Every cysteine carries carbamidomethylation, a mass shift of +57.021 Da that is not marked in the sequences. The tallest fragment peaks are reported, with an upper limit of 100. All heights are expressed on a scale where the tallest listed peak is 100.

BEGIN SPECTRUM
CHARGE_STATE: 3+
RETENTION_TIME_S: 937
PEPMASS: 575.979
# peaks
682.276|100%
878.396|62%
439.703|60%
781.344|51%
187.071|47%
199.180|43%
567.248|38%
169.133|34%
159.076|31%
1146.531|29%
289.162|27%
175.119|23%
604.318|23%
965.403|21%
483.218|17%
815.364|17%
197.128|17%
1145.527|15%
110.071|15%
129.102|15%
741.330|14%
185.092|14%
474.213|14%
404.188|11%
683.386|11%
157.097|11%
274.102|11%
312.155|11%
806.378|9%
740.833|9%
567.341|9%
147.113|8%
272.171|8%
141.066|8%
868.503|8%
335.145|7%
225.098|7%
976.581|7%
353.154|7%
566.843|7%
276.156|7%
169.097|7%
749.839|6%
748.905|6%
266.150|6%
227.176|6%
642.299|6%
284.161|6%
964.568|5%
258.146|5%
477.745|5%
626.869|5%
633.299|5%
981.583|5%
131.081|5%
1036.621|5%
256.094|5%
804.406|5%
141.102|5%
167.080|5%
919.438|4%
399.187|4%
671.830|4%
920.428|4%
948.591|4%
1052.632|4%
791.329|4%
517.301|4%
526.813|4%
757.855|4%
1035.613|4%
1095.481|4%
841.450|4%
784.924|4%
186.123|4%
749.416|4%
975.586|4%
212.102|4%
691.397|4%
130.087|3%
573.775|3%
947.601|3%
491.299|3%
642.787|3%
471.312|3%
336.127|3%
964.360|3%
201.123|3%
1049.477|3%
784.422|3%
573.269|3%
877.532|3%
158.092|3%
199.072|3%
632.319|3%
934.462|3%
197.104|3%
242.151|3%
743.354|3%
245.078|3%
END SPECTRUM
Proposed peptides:
* ASADESLALGKPGKEPR (highly likely, 90%)
Mods: none
Molecular formula: C73H124N22O26
Monoisotopic mass: 1724.9057 Da
Explained intensity: 14%
Bonds covered: 10 of 16
Precursor neutral mass: 1724.915 Da
Matched peaks: 175.12 = y1, 272.17 = y2, 683.39 = y6, 868.50 = y8, 981.58 = y9, 491.30 = y9(2+), 1052.63 = y10, 526.81 = y10(2+), 626.87 = y12(2+), 691.40 = y13(2+), 748.91 = y14(2+), 784.42 = y15(2+), 159.08 = b2, 158.09 = y1-17, 964.57 = y9-17, 1035.61 = y10-17, 141.07 = b2-18, 212.10 = b3-18, 131.08 = a2, 784.92 = y15(2+) M+1, 1036.62 = y10-17 M+1
Likely interfering peptide: GESPVDYDGGR, 2+, precursor 576.25. Ions: 187.07 = b2, 274.10 = b3, 289.16 = y3, 404.19 = y4, 567.25 = y5, 682.28 = y6, 781.34 = y7, 878.40 = y8

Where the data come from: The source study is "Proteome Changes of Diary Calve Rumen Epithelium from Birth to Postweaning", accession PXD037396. This one is from Bos taurus. Rumen epithelium ground in liquid nitrogen, lysed in urea buffer, reduced, alkylated, acetone precipitated, trypsin digested and C18 desalted. Label-free nanoLC-MS/MS on a C18 column with a Q Exactive HF, data-dependent top-40 HCD. Experimental condition: strain: Holstein; material: rumen epithelium. For digestion, trypsin was used. The measurements used Q Exactive HF as the mass spectrometer and HCD for fragmentation.